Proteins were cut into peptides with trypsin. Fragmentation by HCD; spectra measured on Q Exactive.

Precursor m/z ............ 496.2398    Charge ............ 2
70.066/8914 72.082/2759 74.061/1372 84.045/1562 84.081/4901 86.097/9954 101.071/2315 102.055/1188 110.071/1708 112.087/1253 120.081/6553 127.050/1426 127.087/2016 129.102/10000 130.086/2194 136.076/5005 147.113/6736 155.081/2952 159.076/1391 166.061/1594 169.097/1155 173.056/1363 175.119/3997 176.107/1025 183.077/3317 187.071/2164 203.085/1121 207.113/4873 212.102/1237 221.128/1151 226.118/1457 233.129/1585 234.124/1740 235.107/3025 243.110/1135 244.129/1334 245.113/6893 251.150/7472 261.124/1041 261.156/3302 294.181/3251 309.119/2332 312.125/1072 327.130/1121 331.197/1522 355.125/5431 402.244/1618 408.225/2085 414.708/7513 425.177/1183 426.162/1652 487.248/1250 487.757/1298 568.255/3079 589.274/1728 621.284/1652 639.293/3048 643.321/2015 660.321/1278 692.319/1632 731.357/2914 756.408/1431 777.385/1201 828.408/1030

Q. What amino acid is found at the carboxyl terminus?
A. That is lysine (K).

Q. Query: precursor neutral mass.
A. 990.465 Da, which is the difference m/z − 1.00728 multiplied by 2.

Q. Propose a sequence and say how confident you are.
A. YPAEEAPSK - 0.99

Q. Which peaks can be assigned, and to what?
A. Imm-P 70.066, Imm-E-H2O 84.045, Imm-K-NH3 84.081, Imm-E 102.055, y1-H2O 129.102, y1-NH3 130.086, Imm-Y 136.076, y1 147.113, a2 233.129, b2-H2O 243.110, b2 261.124, y3 331.197, y8^2+ 414.708, y6 660.321, y7 731.357, y8 828.408

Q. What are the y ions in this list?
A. y1, y3, y6, y7 and y8.

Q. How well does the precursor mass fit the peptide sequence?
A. theoretical_mz=496.2402; error=-0.8 ppm.

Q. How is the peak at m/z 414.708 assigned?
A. The signal at m/z 414.708 is annotated y8^2+: the last 8 residues (PAEEAPSK), charge 2+.

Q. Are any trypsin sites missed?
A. Zero.